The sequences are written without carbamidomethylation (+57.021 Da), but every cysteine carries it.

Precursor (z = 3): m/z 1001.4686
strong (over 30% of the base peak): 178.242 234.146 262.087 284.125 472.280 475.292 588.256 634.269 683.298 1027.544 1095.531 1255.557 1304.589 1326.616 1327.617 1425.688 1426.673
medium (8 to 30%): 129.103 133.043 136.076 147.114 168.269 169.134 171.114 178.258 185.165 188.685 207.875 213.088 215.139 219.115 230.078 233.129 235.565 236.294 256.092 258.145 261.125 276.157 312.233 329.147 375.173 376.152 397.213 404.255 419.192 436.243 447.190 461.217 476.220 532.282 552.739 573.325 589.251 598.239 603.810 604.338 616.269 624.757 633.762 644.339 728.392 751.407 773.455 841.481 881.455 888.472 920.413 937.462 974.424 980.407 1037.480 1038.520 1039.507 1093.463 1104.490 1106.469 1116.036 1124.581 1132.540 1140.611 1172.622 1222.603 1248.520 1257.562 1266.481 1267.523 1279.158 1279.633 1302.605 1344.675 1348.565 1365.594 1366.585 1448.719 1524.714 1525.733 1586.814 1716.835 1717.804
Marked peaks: y1-H2O (129.103); C(cam) immonium (133.043); y1 (147.114); y2 (234.146); int. GIS (258.145); b2 (262.087); int. VLV (312.233); b3 (375.173); y4 (404.255); y5 (475.292); b4 (476.220); y6 (604.338); b6-H2O (616.269); y7 (751.407); b9 (920.413); y9 (937.462); y10 (1038.520); y11 (1095.531); y22-H2O++ (1132.540); b12-H2O (1248.520); y12 (1255.557); y13 (1326.616); y13 13C (1327.617); b13-NH3 (1348.565); b13 (1365.594); y14 (1425.688); y15 (1524.714)
Sequence: NM[Oxidation]ITGTSQADCAVLVVACGTGEFEAGISK
Estimated probability: 99%
Chemical formula: C124H204N34O46S3; Calculated mass: 3001.3831 Da; Precursor error: +0.3 ppm; Cleavages seen: 18 of 28; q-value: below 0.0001; Protein match: Elongation factor 1-alpha (eef-1A.1, P53013); Taxon: Caenorhabditis elegans; Measured neutral mass: 3001.384 Da

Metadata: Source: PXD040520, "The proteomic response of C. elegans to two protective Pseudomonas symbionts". Material from Caenorhabditis elegans was analysed. Conditions of this sample: material: whole body; genotype: wild type; treatment: Pseudomonas lurida MYb11; time: 12 h post L4 (young adult); medium: peptone-free medium plates. Cleaved with trypsin. Setup: Orbitrap Fusion Lumos, HCD.